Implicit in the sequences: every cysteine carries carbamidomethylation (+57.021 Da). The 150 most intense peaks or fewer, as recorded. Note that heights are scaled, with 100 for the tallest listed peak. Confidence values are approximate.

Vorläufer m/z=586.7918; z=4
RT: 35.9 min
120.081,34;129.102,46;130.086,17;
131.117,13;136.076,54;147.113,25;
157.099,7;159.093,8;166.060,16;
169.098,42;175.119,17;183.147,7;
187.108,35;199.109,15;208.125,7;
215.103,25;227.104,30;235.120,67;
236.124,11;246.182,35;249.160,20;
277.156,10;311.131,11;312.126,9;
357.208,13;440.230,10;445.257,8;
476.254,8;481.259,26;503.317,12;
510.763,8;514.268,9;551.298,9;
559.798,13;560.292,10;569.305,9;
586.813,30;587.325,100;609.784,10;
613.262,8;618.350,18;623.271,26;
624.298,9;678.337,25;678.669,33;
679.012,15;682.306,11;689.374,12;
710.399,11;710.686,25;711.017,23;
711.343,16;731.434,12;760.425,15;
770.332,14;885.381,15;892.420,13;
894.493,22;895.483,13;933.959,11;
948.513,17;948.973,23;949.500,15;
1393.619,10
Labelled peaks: imm F = 120.081, y1-H2O = 129.102, y1-NH3 = 130.086, imm Y = 136.076, y1 = 147.113, a2 = 187.108, b2 = 215.103, y2 = 246.182, y4 = 503.317, y9^2 = 559.798, y5 = 618.350, y16^3 = 678.337, y16^3 M+1 = 678.669, y17^3 = 710.686, y17^3 M+1 = 711.017, y6 = 731.434, int PHLCDF = 770.332, y7 = 894.493
Top hit: VDPHLCDFLESHYLDKEVK [99%]
Elemental formula: C105H158N26O33S
Calculated monoisotopic mass: 2343.1205 Da
Bond coverage: 9 of 18
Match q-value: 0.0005
Source protein: Ferritin (Q3THE6)
Neutral mass: 2343.138 Da
Order not shown by the fragments: V1-D2, H4-E10, S11-H12, K16-E17

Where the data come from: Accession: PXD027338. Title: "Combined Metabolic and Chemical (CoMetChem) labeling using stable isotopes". The sample material stems from Mus musculus. Sample details: strain: RAW 264.7; material: histones from macrophage cell nuclei; extract: acid extraction, chemical acetylation with 13C4,D6-acetic anhydride, tryptic digest; method: nano-LC-MS/MS, Orbitrap, DDA with inclusion list. The protease here was trypsin. The method of fragmentation was HCD.